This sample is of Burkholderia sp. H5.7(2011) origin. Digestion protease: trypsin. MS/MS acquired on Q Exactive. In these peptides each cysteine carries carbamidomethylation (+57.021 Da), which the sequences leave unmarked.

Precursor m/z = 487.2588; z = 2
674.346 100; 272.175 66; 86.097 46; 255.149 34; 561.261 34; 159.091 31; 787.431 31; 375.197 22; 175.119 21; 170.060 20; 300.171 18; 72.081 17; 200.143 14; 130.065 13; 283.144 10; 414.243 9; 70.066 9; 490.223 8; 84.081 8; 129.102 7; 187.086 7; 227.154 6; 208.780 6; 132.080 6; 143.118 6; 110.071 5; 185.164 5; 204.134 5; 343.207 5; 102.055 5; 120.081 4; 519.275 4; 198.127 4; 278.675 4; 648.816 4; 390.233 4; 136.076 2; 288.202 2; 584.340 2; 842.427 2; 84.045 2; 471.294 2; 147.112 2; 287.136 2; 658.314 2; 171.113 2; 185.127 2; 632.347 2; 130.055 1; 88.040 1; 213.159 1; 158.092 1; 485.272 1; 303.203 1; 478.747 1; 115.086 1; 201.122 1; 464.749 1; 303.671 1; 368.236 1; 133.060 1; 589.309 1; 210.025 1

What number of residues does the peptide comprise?
Residue count: 8.

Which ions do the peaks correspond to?
175.119 → y1
375.197 → y3
490.223 → y4
561.261 → y5
674.346 → y6
787.431 → y7
300.171 → b2
158.092 → y1-NH3
287.136 → y2-NH3
272.175 → a2
478.747 → p-NH3²⁺
185.127 → int LA
84.045 → imm. E-H2O
86.097 → imm. L/I
88.040 → imm. D
102.055 → imm. E
159.091 → imm. W

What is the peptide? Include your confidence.
WLLADAER, high, 99%

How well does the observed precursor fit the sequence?
The calculated m/z equals 487.2587; accordingly, the error equals +0.2 ppm.

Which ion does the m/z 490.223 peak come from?
Peak at m/z 490.223, assigned y4: the last 4 residues (DAER), charge 1+.

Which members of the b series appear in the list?
b2.

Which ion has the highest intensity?
You are looking at y6 at m/z 674.346, which corresponds to the last 6 residues (LADAER), charge 1+.